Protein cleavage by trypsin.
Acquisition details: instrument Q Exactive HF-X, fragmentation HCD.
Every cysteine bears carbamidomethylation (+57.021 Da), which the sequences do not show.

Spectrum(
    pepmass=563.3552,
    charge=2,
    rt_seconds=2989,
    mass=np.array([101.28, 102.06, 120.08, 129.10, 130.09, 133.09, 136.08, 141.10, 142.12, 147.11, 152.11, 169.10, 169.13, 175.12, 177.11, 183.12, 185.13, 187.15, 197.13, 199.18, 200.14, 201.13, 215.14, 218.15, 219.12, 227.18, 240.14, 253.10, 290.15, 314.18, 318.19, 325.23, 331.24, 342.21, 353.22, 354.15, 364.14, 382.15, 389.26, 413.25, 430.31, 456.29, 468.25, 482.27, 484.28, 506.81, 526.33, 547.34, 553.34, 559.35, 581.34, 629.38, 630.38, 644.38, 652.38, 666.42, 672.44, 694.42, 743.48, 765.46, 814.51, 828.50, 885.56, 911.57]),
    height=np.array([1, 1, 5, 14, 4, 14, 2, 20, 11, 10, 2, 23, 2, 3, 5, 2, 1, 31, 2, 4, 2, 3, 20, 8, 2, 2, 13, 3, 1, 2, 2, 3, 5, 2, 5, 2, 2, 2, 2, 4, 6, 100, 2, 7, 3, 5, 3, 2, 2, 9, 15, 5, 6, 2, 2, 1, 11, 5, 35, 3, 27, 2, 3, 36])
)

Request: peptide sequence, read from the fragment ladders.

The precursor has m/z 563.3552 and charge 2+, which gives a neutral mass of 1124.696 Da.

Start at 19.018 (water plus a proton) and follow the y series from the C-terminus:
y1 147.11: +128.09 = K
y2 218.15: +71.04 = A
y3 331.24: +113.09 = L/I
y4 430.31: +99.07 = V
y5 559.35: +129.04 = E
y6 672.44: +113.09 = L/I
y7 743.48: +71.04 = A
y8 814.51: +71.03 = A
y9 911.57: +97.06 = P
From the end of the y ladder to the whole peptide (MH+): 214.13 = a gap that may be L/I + T (this step gives no order)

These steps get as far as [214.13 Da]PAALEVLAK, leaving the gaps open. Read L as L or I.

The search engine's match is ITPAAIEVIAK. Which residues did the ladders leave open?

- IT: calculated 214.132, observed 214.13
The whole peptide comes to 1124.681 Da, against 1124.696 measured.

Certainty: almost certain
Fragment matches:
- y1, 147.11
- y2, 218.15
- y3, 331.24
- y4, 430.31
- y5, 559.35
- y6, 672.44
- y7, 743.48
- y8, 814.51
- y9, 911.57
- y9 2+, 456.29
- y10 2+, 506.81
- b2, 215.14
- y1-H2O, 129.10
- y1-NH3, 130.09
- y2-H2O, 200.14
- y2-NH3, 201.13
- b2-H2O, 197.13
- a2, 187.15
- PA-CO internal, 141.10
- PA internal, 169.10
- AI internal, 185.13
- PAA internal, 240.14
- AIE internal, 314.18
- IEV internal, 342.21
- PAAI internal, 353.22
- AIEV internal, 413.25
- PAAIE internal, 482.27
- PAAIEV internal, 581.34
- immonium E, 102.06